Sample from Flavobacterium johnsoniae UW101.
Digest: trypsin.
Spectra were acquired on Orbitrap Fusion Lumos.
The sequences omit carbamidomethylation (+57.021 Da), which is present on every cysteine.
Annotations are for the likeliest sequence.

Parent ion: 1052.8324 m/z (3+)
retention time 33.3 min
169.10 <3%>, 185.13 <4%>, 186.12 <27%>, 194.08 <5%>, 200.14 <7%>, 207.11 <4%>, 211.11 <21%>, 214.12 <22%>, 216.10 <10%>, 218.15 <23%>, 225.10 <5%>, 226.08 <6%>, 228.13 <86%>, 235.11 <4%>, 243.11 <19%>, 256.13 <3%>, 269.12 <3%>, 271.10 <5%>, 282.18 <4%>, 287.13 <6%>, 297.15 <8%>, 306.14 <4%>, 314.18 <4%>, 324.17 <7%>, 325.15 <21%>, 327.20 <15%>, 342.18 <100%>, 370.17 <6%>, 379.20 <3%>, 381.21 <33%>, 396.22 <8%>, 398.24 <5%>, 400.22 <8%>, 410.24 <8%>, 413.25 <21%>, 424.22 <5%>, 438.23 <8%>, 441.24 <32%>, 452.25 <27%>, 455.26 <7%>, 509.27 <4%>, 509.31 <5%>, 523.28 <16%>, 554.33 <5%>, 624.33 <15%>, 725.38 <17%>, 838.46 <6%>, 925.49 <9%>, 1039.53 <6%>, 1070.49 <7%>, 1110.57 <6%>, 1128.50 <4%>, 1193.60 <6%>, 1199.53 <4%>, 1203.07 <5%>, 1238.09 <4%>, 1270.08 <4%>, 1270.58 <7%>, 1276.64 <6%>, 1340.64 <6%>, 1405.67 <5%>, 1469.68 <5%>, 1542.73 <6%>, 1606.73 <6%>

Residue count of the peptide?
Residues: 29.

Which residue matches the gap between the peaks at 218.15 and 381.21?
The match is tyrosine (Y): gap 163.06, residue mass 163.06.

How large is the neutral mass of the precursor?
Result 3155.475 Da; calc: (m/z − 1.00728) × 3.

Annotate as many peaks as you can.
218.15 = y2+ +AK; 381.21 = y3+ +Y; 452.25 = y4+ +A; 523.28 = y5+ +A; 624.33 = y6+ +T; 725.38 = y7+ +T; 838.46 = y8+ +L; 925.49 = y9+ +S; 1039.53 = y10+ +N; 1110.57 = y11+ +A; 228.13 = b2+ +VQ; 342.18 = b3+ +N; 441.24 = b4+ +V; 554.33 = b5+ +I; 1193.60 = y12-CH4SO+; 1340.64 = y13-CH4SO+; 1469.68 = y14-CH4SO+; 211.11 = b2-NH3+; 324.17 = b3-H2O+; 325.15 = b3-NH3+; 424.22 = b4-NH3+; 200.14 = a2+; 314.18 = a3+; 413.25 = a4+; 185.13 = internal-IA; 186.12 = internal-NV-CO; 207.11 = internal-AY-CO; 214.12 = internal-NV; 216.10 = internal-SQ; 235.11 = internal-AY; 243.11 = internal-QN; 269.12 = internal-ASQ-H2O; 287.13 = internal-ASQ; 306.14 = internal-AAY; 327.20 = internal-NVI; 398.24 = internal-NVIA; 400.22 = internal-IASQ; 455.26 = internal-QNVI

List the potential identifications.
VQNVIASQLNSQGFHEM[Oxidation]M[Oxidation]ANSLTTAAYAK - confident

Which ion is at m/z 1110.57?
The signal at m/z 1110.57 corresponds to y11+, namely the last 11 residues (ANSLTTAAYAK), charge 1+.

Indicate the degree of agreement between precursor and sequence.
The error is -8.3 ppm, given a calculated m/z of 1052.8411.